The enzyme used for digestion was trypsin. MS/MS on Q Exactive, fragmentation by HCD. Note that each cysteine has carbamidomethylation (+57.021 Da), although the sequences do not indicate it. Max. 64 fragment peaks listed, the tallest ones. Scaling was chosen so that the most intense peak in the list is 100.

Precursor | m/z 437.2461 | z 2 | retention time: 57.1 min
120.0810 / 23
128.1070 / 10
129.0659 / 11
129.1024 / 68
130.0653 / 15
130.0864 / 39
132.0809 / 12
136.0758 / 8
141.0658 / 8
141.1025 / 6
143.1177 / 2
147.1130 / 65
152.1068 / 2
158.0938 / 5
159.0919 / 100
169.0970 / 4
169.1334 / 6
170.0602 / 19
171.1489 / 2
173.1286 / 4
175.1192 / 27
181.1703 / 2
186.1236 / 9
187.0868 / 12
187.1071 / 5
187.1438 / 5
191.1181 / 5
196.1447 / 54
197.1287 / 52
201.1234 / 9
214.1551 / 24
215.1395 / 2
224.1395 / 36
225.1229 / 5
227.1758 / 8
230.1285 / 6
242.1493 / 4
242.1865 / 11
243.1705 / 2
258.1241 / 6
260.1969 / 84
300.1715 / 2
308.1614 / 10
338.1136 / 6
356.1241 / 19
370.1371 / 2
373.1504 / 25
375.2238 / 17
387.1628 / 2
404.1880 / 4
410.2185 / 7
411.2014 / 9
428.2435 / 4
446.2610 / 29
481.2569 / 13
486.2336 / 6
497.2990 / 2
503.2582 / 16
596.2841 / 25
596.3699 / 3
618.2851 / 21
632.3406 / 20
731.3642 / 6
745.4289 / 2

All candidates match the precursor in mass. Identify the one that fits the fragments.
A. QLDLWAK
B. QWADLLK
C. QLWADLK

Candidate C. The b and y ion matches total 4 for A, 3 for B and 7 for C.

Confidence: very strong
Interpreted peaks:
m/z 159.0919: imm(W)
m/z 260.1969: y2
m/z 129.1024: y1-18
m/z 147.1130: y1
m/z 130.0864: y1-17
m/z 224.1395: b2-18
m/z 446.2610: y4
m/z 373.1504: WAD internal
m/z 596.2841: b5-18
m/z 214.1551: a2
m/z 632.3406: y5
m/z 375.2238: y3
m/z 481.2569: b4-18
m/z 242.1865: y2-18
m/z 308.1614: y5-17^2+
m/z 411.2014: b3-17
m/z 410.2185: b3-18
m/z 230.1285: WA-28 internal
m/z 486.2336: LWAD internal
m/z 258.1241: WA internal
m/z 225.1229: b2-17
m/z 242.1493: b2
m/z 428.2435: precursor-18^2+
m/z 243.1705: y2-17
m/z 300.1715: LW internal
m/z 745.4289: y6